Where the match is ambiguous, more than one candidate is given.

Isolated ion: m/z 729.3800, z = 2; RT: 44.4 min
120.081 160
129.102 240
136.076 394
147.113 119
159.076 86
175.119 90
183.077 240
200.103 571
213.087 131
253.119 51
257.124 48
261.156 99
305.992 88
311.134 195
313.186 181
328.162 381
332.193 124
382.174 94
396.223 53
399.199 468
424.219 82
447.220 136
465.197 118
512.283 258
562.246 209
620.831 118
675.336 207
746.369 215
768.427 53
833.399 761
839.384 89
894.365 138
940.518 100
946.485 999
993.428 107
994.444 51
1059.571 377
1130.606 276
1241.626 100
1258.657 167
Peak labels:
  946.485 y9
  833.399 y8
  200.103 b2
  399.199 b4
  328.162 b3
  1059.571 y10
  1130.606 y11
  512.283 b5
  129.102 y1-H2O
  183.077 b2-NH3
  746.369 y7
  562.246 y5
  675.336 y6
  311.134 b3-NH3
  313.186 int(QAI)
  1258.657 y12
  447.220 y4
  332.193 y3
  147.113 y1
  620.831 y12-H2O²⁺
  261.156 y2
  382.174 b4-NH3
  159.076 int(SA)
  257.124 int(QQ)
First choice: AQQAIISALDDANK
Probability: 90%
Elemental formula: C61H104N18O23
Theoretical neutral mass: 1456.7522 Da
Error: -4.6 ppm
Intensity explained: 78%
Bonds covered: 12 of 13
Source protein: Outer dynein arm-docking complex subunit 4 (ODAD4, Q96NG3)
Location: 475-488
Species: Homo sapiens

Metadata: The specimen is from Homo sapiens. Fragmentation used: HCD.